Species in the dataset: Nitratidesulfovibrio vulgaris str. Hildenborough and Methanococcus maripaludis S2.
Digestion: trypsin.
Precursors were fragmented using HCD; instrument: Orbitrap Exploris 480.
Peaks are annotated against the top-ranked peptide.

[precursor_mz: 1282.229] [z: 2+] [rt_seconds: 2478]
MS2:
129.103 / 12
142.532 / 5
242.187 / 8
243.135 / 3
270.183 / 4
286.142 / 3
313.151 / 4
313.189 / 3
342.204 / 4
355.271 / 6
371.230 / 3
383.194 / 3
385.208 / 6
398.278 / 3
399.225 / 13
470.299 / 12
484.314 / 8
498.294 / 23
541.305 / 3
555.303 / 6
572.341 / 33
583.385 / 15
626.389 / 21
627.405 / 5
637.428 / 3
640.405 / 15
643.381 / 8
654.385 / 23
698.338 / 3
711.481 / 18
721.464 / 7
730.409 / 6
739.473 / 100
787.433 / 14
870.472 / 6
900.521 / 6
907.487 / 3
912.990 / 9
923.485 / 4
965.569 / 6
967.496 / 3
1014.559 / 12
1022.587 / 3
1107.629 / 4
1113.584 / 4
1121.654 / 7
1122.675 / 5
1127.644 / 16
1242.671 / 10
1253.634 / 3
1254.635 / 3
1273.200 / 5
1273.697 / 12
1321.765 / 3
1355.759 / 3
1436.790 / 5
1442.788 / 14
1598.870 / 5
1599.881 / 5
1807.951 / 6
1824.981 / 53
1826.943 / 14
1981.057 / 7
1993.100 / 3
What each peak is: 739.473: b7, 1824.981: y18, 572.341: y5, 711.481: a7, 1127.644: y11, 583.385: b5, 640.405: b6, 787.433: y8, 1442.788: y14, 399.225: internal IEVG, 1014.559: y10, 129.103: y1-H2O, 470.299: internal KIEV, 1273.697: precursor-NH3++, 1242.671: y12, 912.990: y18++, 484.314: b4, 643.381: y6, 242.187: b2, 1981.057: y20, 721.464: b7-H2O, 1121.654: b11, 385.208: internal EVGV, 900.521: y9, 1807.951: y18-NH3, 965.569: b9, 355.271: b3, 730.409: y7, 1599.881: y16 M+1, 1436.790: b14, 1598.870: y16, 313.151: internal PNT, 342.204: internal IEV, 1022.587: b10, 371.230: internal KIE, 1321.765: b13, 383.194: internal GVPE, 286.142: internal EVG, 1355.759: y13, 243.135: internal IE
Possible identities: {"IKIEVGVPEGVSIDINLGSAPNTIK": "99%"}
PTMs: none
Formula: C114H195N29O37
Calculated monoisotopic mass: 2562.4269 Da
Taxon: Methanococcus maripaludis
Order not shown by the fragments: I1-K2, P8-E9, P21-K25